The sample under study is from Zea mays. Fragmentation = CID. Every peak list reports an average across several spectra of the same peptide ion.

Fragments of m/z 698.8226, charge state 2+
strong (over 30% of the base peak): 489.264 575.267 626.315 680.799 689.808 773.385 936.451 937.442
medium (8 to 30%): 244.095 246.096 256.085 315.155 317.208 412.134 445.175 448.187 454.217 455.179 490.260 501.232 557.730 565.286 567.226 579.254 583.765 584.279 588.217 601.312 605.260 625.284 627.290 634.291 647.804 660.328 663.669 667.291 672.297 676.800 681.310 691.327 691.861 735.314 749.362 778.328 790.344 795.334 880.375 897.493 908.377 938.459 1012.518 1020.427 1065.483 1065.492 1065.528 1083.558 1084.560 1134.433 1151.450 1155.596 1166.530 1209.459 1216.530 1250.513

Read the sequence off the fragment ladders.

A neutral mass of 1395.631 Da follows from the precursor at m/z 698.8226 with charge 2+.

From a start of water plus a proton (19.018), the y ions read from the C-terminal end:
y(n) 317.208: +298.190 = an unresolved gap
y(n) 489.264: +172.056 = a mass that would fit D + G
y(n) 626.315: +137.051 = H
y(n) 773.385: +147.070 = F
y(n) 936.451: +163.066 = Y
y(n) 1065.492: +129.041 = E
y(n) 1166.530: +101.038 = T
From the last y ion to the intact peptide (MH+): 230.11 = a mass that would fit E + T, or M + V

From a start of one proton (1.007), the b ions read from the N-terminal end:
b(n) 908.377: +907.370 = an unresolved gap
b(n) 1151.450: +243.073 = a mass that would fit D + Q, or E + N
b(n) 1250.513: +99.063 = V
From: last b ion; to: whole peptide (MH+ - H2O); difference: 128.11 = K

Across the two ladders, b 1151.450 to the complement of y 317.208: 71.01 = A

Partial sequence: <gap 230.11>TEYFH<gap 172.056>AVK.

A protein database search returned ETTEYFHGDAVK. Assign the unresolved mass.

The gap of 230.11 is ET, calculated 230.090.
The gap of 172.056 is GD, calculated 172.048.
The peptide's calculated mass is 1395.631 Da.

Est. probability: 99%
Marked peaks:
317.208  y3
489.264  y5
626.315  y6
773.385  y7
936.451  y8
1065.492  y9
1166.530  y10
583.765  y10 2+
634.291  y11 2+
908.377  b7
1151.450  b10
1250.513  b11
575.267  y10-NH3 2+
625.284  y11-H2O 2+
567.226  b10-H2O 2+
880.375  a7
689.808  p-H2O 2+
448.187  int YFH
490.260  y5 13C
937.442  y8 13C
938.459  y8 13C2